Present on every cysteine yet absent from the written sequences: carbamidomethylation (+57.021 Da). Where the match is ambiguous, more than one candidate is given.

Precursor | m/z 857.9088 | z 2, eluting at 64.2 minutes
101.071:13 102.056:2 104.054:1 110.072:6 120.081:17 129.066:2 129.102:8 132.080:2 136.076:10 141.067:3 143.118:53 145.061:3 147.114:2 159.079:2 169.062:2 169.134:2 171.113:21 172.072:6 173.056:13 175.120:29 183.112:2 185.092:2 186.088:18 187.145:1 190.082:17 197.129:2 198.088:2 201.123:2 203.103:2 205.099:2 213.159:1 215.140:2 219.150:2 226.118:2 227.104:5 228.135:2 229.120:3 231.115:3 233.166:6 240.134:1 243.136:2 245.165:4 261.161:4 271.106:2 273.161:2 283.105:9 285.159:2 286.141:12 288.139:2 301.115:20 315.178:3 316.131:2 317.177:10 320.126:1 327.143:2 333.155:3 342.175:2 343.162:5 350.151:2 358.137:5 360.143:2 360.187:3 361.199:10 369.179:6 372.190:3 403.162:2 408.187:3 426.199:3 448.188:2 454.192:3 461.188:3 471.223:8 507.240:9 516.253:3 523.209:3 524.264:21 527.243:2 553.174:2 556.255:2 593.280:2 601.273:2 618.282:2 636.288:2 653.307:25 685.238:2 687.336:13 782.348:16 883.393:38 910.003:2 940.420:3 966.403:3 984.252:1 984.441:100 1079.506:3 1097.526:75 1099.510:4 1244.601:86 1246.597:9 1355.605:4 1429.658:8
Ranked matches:
- GLN(deam)GQFLTTEEYWR [high]
Modified residues: deamidation on N3; Calculated mass: 1713.7999 Da; Error: +1.9 ppm; Intensity explained: 76%; Bonds covered: 12 of 13; Precursor neutral mass: 1713.803 Da; Residues whose order the peaks leave open: G1-L2
Annotation:
  101.071 immonium Q
  102.056 immonium E
  120.081 immonium F
  136.076 immonium Y
  143.118 a2
  145.061 internal N(deam)G-CO
  171.113 b2
  173.056 internal N(deam)G
  175.120 y1
  185.092 internal TT-H2O
  186.088 internal GQ
  187.145 internal LT-CO
  197.129 internal LT-H2O
  201.123 internal LN(deam)-CO
  203.103 internal TT
  215.140 internal LT
  229.120 internal LN(deam)
  233.166 internal FL-CO
  261.161 internal FL
  286.141 b3
  301.115 internal N(deam)GQ
  333.155 internal GQF
  343.162 b4
  350.151 internal YW
  360.143 internal TEE
  361.199 y2
  454.192 b5-NH3
  461.188 internal TTEE
  471.223 b5
  507.240 y3-NH3
  523.209 internal TEEY
  524.264 y3
  618.282 b6
  636.288 y4-NH3
  653.307 y4
  782.348 y5
  883.393 y6
  984.441 y7
  1079.506 y8-H2O
  1097.526 y8
  1244.601 y9

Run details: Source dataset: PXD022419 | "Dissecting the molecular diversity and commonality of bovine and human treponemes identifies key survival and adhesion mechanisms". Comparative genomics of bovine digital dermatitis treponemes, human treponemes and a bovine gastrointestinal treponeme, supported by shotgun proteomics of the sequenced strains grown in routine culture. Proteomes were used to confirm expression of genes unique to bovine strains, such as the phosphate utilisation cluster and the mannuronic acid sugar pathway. The sample: material: cell pellet. The digestion used trypsin. The instrument used was Q Exactive.